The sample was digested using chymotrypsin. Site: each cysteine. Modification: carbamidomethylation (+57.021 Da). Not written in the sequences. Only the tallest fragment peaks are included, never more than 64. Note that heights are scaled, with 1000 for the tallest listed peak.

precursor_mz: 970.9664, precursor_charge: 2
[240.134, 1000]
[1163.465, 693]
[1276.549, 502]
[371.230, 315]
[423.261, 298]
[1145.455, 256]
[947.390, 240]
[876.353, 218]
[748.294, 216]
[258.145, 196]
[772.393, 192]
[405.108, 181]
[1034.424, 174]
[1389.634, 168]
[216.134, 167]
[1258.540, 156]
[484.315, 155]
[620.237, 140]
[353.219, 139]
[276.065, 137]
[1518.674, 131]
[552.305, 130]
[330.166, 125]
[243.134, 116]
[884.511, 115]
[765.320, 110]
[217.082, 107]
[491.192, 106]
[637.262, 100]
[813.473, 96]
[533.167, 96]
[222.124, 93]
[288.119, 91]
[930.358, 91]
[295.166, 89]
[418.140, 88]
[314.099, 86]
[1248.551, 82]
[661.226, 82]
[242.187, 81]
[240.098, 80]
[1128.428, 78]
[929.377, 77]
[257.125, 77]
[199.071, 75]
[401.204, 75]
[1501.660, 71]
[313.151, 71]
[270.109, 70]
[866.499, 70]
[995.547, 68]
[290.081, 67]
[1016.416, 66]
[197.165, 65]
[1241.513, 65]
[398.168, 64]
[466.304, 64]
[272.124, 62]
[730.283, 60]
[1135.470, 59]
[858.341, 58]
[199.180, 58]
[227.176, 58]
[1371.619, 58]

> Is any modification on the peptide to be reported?
Nope.

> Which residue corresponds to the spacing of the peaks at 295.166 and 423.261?
It works out to 128.095, which fits lysine (K) (residue mass 128.095).

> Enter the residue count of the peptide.
Its length is 16 residues.

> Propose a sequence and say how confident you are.
SKDCEQQASEIIEKLY
Confidence: almost certain

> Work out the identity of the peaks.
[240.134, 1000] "int. EK-H2O"
[1163.465, 693] "b10"
[1276.549, 502] "b11"
[371.230, 315] "int. IEK"
[423.261, 298] "y3"
[1145.455, 256] "b10-H2O"
[947.390, 240] "b8"
[876.353, 218] "b7"
[748.294, 216] "b6"
[258.145, 196] "int. EK"
[772.393, 192] "n/a"
[405.108, 181] "int. DCE"
[1034.424, 174] "b9"
[1389.634, 168] "b12"
[216.134, 167] "b2"
[1258.540, 156] "b11-H2O"
[484.315, 155] "int. IIEK"
[620.237, 140] "b5"
[353.219, 139] "int. IEK-H2O"
[276.065, 137] "int. DC"
[1518.674, 131] "b13"
[552.305, 130] "y4"
[330.166, 125] "int. SEI"
[243.134, 116] "int. EI"
[884.511, 115] "n/a"
[765.320, 110] "n/a"
[217.082, 107] "int. SE"
[491.192, 106] "b4"
[637.262, 100] "n/a"
[813.473, 96] "n/a"
[533.167, 96] "int. DCEQ"
[222.124, 93] "n/a"
[288.119, 91] "int. ASE"
[930.358, 91] "b8-NH3"
[295.166, 89] "y2"
[418.140, 88] "int. CEQ"
[314.099, 86] "n/a"
[1248.551, 82] "a11"
[661.226, 82] "n/a"
[242.187, 81] "int. KL"
[240.098, 80] "n/a"
[1128.428, 78] "n/a"
[929.377, 77] "b8-H2O"
[257.125, 77] "int. QQ"
[199.071, 75] "int. SE-H2O"
[401.204, 75] "int. ASEI"
[1501.660, 71] "b13-NH3"
[313.151, 71] "b3-H2O"
[270.109, 70] "int. ASE-H2O"
[866.499, 70] "n/a"
[995.547, 68] "n/a"
[290.081, 67] "int. CE"
[1016.416, 66] "b9-H2O"
[197.165, 65] "n/a"
[1241.513, 65] "n/a"
[398.168, 64] "n/a"
[466.304, 64] "n/a"
[272.124, 62] "n/a"
[730.283, 60] "b6-H2O"
[1135.470, 59] "a10"
[858.341, 58] "b7-H2O"
[199.180, 58] "int. II-CO"
[227.176, 58] "int. II"
[1371.619, 58] "b12-H2O"